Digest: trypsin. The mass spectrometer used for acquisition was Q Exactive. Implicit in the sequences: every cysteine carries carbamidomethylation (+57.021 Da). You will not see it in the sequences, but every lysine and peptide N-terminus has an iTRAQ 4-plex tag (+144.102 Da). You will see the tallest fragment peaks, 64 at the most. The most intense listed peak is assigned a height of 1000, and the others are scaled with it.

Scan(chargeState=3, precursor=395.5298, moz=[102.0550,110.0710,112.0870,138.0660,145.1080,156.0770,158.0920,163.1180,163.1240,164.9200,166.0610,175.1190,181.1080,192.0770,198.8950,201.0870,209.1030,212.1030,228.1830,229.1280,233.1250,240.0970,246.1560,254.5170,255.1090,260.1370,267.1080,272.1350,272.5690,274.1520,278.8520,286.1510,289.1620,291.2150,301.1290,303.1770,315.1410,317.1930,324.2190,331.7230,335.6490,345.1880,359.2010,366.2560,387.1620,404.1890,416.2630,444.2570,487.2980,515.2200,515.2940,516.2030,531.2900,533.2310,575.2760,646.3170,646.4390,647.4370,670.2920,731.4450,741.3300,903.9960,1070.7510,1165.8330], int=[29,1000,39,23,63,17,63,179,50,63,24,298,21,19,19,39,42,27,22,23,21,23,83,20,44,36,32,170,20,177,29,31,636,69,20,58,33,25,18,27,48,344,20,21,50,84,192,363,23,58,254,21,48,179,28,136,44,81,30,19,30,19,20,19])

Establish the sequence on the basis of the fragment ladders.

The uncharged mass of the precursor at m/z 395.5298 (3+) is 1183.568 Da.

y ions: C-terminus first, starting mass water plus a proton (19.018):
y1 175.1190: +156.1012 = R
y2 289.1620: +114.0430 = N
y3 404.1890: +115.0270 = perhaps D
y4 533.2310: +129.0420 = E
y5 670.2920: +137.0610 = H
y6 741.3300: +71.0380 = A
Mass difference, last y ion to MH+: 443.24 = a gap of unknown composition

b series, N-terminal residue first, counted from a proton (1.007):
b1 274.1520: +273.1447 = E with the terminal +144.10
b2 345.1880: +71.0360 = A
b3 444.2570: +99.0690 = V
b4 515.2940: +71.0370 = A

From these steps alone: EAVAHE<gap 115.0270>NR.

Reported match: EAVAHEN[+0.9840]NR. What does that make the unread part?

Gap 115.0270 -> N[+0.9840] (115.027)
Peptide mass: 1183.570 Da (calculated).

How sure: high, 99%
What each peak is:
175.1190 → y1
289.1620 → y2
404.1890 → y3
533.2310 → y4
670.2920 → y5
335.6490 → y5++
741.3300 → y6
274.1520 → b1
345.1880 → b2
444.2570 → b3
515.2940 → b4
158.0920 → y1-NH3
272.1350 → y2-NH3
387.1620 → y3-NH3
515.2200 → y4-H2O
516.2030 → y4-NH3
246.1560 → a1
317.1930 → a2
416.2630 → a3
487.2980 → a4
181.1080 → internal AH-CO
209.1030 → internal AH
267.1080 → internal HE
102.0550 → immonium E
110.0710 → immonium H
112.0870 → immonium R-NH3
145.1080 → cleaved tag